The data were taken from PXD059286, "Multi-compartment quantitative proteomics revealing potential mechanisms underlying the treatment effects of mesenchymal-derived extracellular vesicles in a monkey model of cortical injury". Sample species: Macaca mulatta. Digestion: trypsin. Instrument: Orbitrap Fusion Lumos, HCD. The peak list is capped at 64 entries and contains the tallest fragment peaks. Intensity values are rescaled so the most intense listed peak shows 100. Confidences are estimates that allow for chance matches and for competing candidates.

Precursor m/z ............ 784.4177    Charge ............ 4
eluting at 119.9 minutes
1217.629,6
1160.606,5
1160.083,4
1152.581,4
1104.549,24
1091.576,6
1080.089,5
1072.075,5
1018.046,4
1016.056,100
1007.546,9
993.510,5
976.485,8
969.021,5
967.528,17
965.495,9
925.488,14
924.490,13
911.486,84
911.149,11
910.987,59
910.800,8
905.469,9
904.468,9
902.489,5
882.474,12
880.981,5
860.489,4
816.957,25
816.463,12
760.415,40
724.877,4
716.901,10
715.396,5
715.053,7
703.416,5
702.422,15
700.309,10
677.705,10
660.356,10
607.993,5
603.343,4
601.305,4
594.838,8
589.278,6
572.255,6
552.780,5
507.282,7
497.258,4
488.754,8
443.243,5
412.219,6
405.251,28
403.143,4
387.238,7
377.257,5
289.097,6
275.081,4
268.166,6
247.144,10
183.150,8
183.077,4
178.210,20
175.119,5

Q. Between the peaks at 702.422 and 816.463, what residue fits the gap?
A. The gap amounts to 114.041; the matching residue is asparagine (N) at residue mass 114.043.

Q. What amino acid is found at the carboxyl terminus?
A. R, that is, arginine.

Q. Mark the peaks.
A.
175.12 y(1) +R
904.47 y(8)
594.84 y(10)++ +KR
660.36 y(11)++ +M
716.90 y(12)++ +L
760.42 y(13)++ +S
507.28 y(13)+++
816.96 y(14)++ +I
882.47 y(15)++ +M
910.99 y(16)++ +G
967.53 y(17)++ +L
1016.06 y(18)++ +P
677.71 y(18)+++
1080.09 y(19)++ +Q
910.80 y(24)+++
405.25 b(3) +KIY
603.34 b(5) +PT
702.42 b(6) +V
816.46 b(7) +N
976.49 b(8) +C(cam)
488.75 b(8)++
1104.55 b(9) +Q
552.78 b(9)++
601.31 b(10)++ +P
1007.55 y(18)-NH3++
387.24 b(3)-H2O
965.50 b(17)-NH3++
377.26 a(3)
268.17 int PLG
275.08 int NC(cam)
289.10 int C(cam)Q
403.14 int NC(cam)Q
412.22 int PTVN
700.31 int PTVNC(cam)Q
905.47 y(8) isotope
911.49 y(16)++ isotope

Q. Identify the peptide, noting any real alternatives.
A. KIYPTVNC(cam)QPLGMISLMKRPPGFSPFR, 99%

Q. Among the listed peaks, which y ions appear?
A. y1, y8, y10, y11, y12, y13, y14, y15, y16, y17, y18, y19 and y24.

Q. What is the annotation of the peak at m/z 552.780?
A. That peak, m/z 552.780, is b(9)++: the first 9 residues (KIYPTVNCQ), charge 2+.